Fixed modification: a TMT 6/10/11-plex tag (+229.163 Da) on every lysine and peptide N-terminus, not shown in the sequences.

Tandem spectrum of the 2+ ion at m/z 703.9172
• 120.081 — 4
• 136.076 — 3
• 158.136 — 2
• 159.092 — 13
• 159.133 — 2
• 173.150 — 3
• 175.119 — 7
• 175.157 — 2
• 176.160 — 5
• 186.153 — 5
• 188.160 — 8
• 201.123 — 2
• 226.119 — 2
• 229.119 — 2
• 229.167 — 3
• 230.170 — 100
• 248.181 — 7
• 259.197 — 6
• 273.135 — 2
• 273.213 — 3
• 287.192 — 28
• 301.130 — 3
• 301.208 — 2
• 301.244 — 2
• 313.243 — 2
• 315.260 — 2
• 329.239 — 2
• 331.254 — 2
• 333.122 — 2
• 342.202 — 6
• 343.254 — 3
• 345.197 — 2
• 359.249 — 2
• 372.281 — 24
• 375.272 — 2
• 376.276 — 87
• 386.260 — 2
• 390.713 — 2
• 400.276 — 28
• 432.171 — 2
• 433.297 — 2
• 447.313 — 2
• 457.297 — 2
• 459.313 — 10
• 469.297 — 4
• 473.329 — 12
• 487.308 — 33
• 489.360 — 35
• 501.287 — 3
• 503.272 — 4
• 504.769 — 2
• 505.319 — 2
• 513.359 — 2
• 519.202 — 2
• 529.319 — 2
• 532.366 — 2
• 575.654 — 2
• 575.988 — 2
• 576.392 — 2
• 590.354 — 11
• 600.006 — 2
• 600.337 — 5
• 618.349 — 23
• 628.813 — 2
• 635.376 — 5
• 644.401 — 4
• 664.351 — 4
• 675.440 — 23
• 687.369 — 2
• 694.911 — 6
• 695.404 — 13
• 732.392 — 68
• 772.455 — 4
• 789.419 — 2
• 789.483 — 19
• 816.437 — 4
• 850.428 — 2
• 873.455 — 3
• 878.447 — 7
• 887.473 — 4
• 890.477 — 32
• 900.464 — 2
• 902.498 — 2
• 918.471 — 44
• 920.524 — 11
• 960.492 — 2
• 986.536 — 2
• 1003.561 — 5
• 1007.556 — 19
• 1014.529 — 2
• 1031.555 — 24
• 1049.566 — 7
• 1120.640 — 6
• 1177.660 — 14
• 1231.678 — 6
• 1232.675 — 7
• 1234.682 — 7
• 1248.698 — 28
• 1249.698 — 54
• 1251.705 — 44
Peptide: GLSMNWIK
Estimated probability: 0.99
Mods: only the fixed ones; Molecular formula: C59[13C]8H109N13[15N]2O15S; Mass error: +2.9 ppm; Backbone bonds with an ion: 7 of 7; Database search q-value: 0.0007; From protein: Mitochondrial coenzyme A transporter SLC25A42 (DPCoAC, Q9VDL7); Measured neutral mass: 1405.820 Da; Order taken from the database: none
Identified fragments:
m/z 159.09: Imm-W
m/z 201.12: internal LS
m/z 230.17: tag ion
m/z 259.20: a1
m/z 273.14: internal NW-28
m/z 287.19: b1
m/z 301.13: internal NW
m/z 333.12: internal SMN
m/z 359.25: y1-17
m/z 372.28: a2
m/z 376.28: y1
m/z 400.28: b2
m/z 432.17: internal MNW
m/z 459.31: a3
m/z 469.30: b3-18
m/z 487.31: b3
m/z 489.36: y2
m/z 519.20: internal SMNW
m/z 590.35: a4
m/z 600.34: b4-18
m/z 618.35: b4
m/z 675.44: y3
m/z 694.91: parent-18(2+)
m/z 695.40: parent-17(2+)
m/z 732.39: b5
m/z 772.46: y4-17
m/z 789.48: y4
m/z 890.48: a6
m/z 900.46: b6-18
m/z 918.47: b6
m/z 920.52: y5
m/z 1003.56: a7
m/z 1007.56: y6
m/z 1014.53: b7-17
m/z 1031.56: b7
m/z 1120.64: y7

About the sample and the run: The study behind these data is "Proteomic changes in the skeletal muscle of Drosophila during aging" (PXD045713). Source organism: Drosophila melanogaster. The study asks how the skeletal muscle proteome of Drosophila changes with age, as part of work on the ubiquitin-conjugating enzyme UBE2D/eff in proteostasis. Thoraces from young (1-week) and old (8-week) male w1118 flies (5 biological replicates each) were TMT-labelled, pooled and fractionated, so every run holds all samples. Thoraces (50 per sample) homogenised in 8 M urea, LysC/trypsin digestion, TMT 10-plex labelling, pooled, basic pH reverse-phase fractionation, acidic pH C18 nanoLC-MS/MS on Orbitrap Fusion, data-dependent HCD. Conditions of this sample: run type: fraction series; strain: w1118; material: thorax (skeletal muscle), male; mixed conditions: age 1 week and 8 weeks; fraction: 15. Peptides were generated by digestion with trypsin. Precursors were fragmented using HCD; instrument: Orbitrap Fusion.